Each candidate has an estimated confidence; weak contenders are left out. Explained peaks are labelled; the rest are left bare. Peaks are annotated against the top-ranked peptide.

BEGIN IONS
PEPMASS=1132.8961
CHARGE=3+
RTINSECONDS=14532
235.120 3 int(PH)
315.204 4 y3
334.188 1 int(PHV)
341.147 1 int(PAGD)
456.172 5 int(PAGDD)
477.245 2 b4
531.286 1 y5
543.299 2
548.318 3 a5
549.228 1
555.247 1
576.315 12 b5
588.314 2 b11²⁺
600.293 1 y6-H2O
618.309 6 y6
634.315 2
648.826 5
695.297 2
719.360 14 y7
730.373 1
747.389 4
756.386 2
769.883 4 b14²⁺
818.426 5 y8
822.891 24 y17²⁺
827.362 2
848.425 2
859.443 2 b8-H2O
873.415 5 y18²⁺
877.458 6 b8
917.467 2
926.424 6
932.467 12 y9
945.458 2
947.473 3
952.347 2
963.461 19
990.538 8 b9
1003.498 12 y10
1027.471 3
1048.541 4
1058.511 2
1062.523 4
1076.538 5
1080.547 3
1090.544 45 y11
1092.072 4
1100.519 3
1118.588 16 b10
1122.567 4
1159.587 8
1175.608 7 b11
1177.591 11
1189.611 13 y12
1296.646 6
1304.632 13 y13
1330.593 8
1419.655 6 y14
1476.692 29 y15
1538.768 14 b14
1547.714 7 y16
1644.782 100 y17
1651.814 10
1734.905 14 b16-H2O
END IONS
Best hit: LEPHVPGFLQGFTDITPAGDDVSANVTSSEPAK
Conf.: secure
Other possibilities: none
Modifications: none; Chemical formula: C150H230N38O52; Error: +4.2 ppm; Bonds covered: 22 of 32; From protein: Micronemal protein 4 (MIC4, Q9XZH7); Organism: Toxoplasma gondii; Observed mass: 3395.666 Da; Residues the ladder does not order: L1-H4, P6-F8, F12-D14, S29-E30, P31-K33

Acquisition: The study covers Homo sapiens and Toxoplasma gondii RH. Sample conditions: strain: RH AP2XII-1 mAID / AP2XI-2 mAID; material: infected human foreskin fibroblast cells; genotype: AP2XII-1 and AP2XI-2 conditional double knockdown (auxin-inducible degron); treatment: indole-3-acetic acid (AP2 depletion); time: 48 h; medium: DMEM with 10% fetal bovine serum. The proteins had been digested by trypsin. The instrument was Q Exactive HF.